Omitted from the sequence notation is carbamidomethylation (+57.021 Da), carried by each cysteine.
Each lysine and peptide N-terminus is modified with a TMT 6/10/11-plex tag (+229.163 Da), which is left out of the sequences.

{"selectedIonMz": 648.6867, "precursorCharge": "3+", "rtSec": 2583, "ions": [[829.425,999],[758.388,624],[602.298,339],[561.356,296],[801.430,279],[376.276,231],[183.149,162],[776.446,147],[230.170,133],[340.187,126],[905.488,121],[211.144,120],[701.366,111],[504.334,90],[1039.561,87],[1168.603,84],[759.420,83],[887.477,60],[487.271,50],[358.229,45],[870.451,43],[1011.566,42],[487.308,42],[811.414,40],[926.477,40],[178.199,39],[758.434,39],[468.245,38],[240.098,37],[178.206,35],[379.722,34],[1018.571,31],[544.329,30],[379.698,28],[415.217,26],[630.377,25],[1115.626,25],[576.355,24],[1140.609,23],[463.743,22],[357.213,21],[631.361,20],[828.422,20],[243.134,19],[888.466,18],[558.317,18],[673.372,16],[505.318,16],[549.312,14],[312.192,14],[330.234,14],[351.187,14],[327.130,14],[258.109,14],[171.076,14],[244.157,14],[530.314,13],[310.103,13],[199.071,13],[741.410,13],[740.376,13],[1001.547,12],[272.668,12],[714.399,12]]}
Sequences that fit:
  QEDVGAPLEQSGQK | near certain
PTMs: only the fixed ones; Molecular formula: C77[13C]8H140N20[15N]2O29; Monoisotopic mass: 1943.0366 Da; Error: +0.9 ppm; Share of listed intensity explained: 92%; Cleavages seen: 12 of 13; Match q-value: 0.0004; Source protein: Epidermal growth factor receptor kinase substrate 8-like protein 2 (Eps8l2, Q99K30); Residues: 554-567; Residues whose order the peaks leave open: Q10-S11
Peak labels: 376.276 y1 | 504.334 y2 | 561.356 y3 | 776.446 y5 | 905.488 y6 | 1018.571 y7 | 1115.626 y8 | 558.317 y8^2 | 358.229 b1 | 487.271 b2 | 602.298 b3 | 701.366 b4 | 758.388 b5 | 829.425 b6 | 926.477 b7 | 1039.561 b8 | 1168.603 b9 | 487.308 y2-NH3 | 244.157 y2-NH3^2 | 544.329 y3-NH3 | 272.668 y3-NH3^2 | 630.377 y4-H2O | 631.361 y4-NH3 | 758.434 y5-H2O | 759.420 y5-NH3 | 379.722 y5-H2O^2 | 887.477 y6-H2O | 888.466 y6-NH3 | 1001.547 y7-NH3 | 549.312 y8-H2O^2 | 740.376 b5-H2O | 811.414 b6-H2O | 330.234 a1 | 673.372 a4 | 801.430 a6 | 1011.566 a8 | 1140.609 a9 | 183.149 PL-CO internal | 211.144 PL internal | 240.098 EQ-H2O internal | 243.134 LE internal | 258.109 EQ internal | 340.187 PLE internal | 468.245 PLEQ internal | 230.170 cleaved tag

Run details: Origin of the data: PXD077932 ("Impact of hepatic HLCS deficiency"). The biological material was derived from Mus musculus. Sample details: run type: fraction series; material: liver; genotype: Hlcs floxed; time: 24 h fasted; tmt mix: eGFP-injected control and iCre-injected Hlcs liver knockout; fraction: 23. The proteins had been digested by trypsin. Spectra were recorded on Orbitrap Fusion Lumos using HCD fragmentation.